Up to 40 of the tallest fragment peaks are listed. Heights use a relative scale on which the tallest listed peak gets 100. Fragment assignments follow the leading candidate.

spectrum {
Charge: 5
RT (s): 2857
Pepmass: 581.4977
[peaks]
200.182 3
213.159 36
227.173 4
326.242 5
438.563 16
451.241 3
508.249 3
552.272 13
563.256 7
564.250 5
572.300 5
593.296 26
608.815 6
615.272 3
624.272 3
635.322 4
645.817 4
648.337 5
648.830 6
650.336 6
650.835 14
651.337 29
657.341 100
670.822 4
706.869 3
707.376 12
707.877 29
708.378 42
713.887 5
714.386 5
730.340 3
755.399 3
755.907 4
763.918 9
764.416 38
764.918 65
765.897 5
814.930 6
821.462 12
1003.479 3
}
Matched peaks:
| m/z | ion |
|---|---|
| 451.24 | y7^2 |
| 552.27 | y9^2 +SD |
| 608.82 | y10^2 +I |
| 657.34 | y11^2 +P |
| 438.56 | y11^3 |
| 713.89 | y12^2 +L |
| 814.93 | y14^2 +TT |
| 213.16 | b2 +VI |
| 648.34 | y11-H2O^2 |
| 648.83 | y11-NH3^2 |
| 755.40 | y13-H2O^2 |
| 714.39 | y12^2 M+1 |
| 755.91 | y13-H2O^2 M+1 |
Hits:
* VINAAHSFYNGTTTLPISDEDRTPRK | 0.90
Formula: C126H199N37O42 | Theoretical neutral mass: 2902.4573 Da | Backbone bonds with an ion: 7 of 25 | Protein's organism: Homo sapiens | Order not fixed by the main ion series: V1-I2, N3-T12, S18-D19, E20-K26

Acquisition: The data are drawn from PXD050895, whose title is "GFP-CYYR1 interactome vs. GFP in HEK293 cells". The sample analysed here came from Homo sapiens. Recorded for this sample: strain: HEK293; material: cell lysate; extract: GFP-Trap affinity pull-down. Proteolysis: trypsin. The spectra come from Q Exactive HF-X, and fragmentation was by HCD.